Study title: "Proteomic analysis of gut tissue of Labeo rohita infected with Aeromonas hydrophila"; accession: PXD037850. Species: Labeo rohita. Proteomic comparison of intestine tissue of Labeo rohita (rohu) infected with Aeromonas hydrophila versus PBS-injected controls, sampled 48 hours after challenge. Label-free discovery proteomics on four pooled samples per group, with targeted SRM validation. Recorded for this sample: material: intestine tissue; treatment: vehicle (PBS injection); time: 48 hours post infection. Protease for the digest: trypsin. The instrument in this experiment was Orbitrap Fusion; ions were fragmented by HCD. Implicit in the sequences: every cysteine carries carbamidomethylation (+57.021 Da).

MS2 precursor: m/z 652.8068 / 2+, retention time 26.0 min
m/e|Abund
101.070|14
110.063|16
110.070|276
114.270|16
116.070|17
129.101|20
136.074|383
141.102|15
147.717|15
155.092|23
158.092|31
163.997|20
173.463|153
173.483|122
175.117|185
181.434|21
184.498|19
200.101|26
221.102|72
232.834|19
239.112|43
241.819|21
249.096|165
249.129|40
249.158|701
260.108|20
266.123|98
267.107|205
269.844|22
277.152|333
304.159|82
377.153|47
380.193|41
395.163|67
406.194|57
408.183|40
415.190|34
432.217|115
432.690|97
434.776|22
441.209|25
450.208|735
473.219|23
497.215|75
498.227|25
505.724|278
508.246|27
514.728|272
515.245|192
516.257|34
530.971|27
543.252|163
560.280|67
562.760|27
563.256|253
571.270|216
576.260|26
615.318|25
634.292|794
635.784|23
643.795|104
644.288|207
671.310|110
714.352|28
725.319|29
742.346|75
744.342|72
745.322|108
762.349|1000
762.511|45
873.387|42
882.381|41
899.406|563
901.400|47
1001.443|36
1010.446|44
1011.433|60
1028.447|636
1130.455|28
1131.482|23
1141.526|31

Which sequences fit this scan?
YLEHQAMQER
Confidence: high, 99%

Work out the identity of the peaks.
101.07 = Imm-Q, 110.07 = Imm-H, 136.07 = Imm-Y, 158.09 = y1-NH3+, 175.12 = y1+, 200.10 = int. QA, 239.11 = int. EH-CO, 249.10 = int. EH-H2O, 249.16 = a2+, 266.12 = int. HQ, 267.11 = int. EH, 277.15 = b2+, 304.16 = y2+, 377.15 = int. EHQ-H2O, 380.19 = int. LEH, 395.16 = int. EHQ, 406.19 = b3+, 415.19 = y3-NH3+, 432.22 = y3+, 450.21 = y7++, 505.72 = y8-H2O++, 508.25 = int. LEHQ, 514.73 = y8++, 543.25 = b4+, 562.76 = y9-NH3++, 563.26 = y4+, 571.27 = y9++, 634.29 = y5+, 643.80 = parent-H2O++, 644.29 = parent-NH3++, 671.31 = b5+, 714.35 = a6+, 725.32 = b6-NH3+, 742.35 = b6+, 744.34 = y6-H2O+, 745.32 = y6-NH3+, 762.35 = y6+, 873.39 = b7+, 882.38 = y7-NH3+, 899.41 = y7+, 1001.44 = b8+, 1010.45 = y8-H2O+, 1028.45 = y8+, 1141.53 = y9+